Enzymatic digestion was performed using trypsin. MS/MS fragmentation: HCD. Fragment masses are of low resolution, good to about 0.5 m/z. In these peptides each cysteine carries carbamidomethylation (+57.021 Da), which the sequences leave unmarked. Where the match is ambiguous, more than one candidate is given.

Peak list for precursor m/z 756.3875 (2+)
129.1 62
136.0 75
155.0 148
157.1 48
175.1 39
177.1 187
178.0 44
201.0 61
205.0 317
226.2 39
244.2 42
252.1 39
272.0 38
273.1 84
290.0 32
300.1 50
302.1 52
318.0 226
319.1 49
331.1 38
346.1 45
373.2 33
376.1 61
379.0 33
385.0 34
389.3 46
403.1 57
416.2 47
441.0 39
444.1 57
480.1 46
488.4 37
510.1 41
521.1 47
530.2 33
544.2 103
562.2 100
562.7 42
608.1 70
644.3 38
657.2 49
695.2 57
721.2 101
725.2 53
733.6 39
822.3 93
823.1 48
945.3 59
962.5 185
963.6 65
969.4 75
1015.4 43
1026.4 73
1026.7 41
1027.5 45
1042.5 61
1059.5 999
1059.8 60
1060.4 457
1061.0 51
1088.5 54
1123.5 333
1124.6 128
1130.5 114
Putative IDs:
1) GFLAPGFTLQTM(+15.99)GR, firm
Modified residues: oxidation on M12
Formula: C68H106N18O19S
Theoretical neutral mass: 1510.7602 Da
Intensity explained: 33%
Measured neutral mass: 1510.760 Da
Interpreted peaks: 175.1 = y1, 379.0 = y3, 480.1 = y4, 608.1 = y5, 721.2 = y6, 822.3 = y7, 969.4 = y8, 1026.4 = y9, 1123.5 = y10, 562.2 = y10++, 205.0 = b2, 318.0 = b3, 300.1 = b3-H2O, 1015.4 = b10-NH3, 177.1 = a2, 290.0 = a3, 823.1 = y7 isotope, 1124.6 = y10 isotope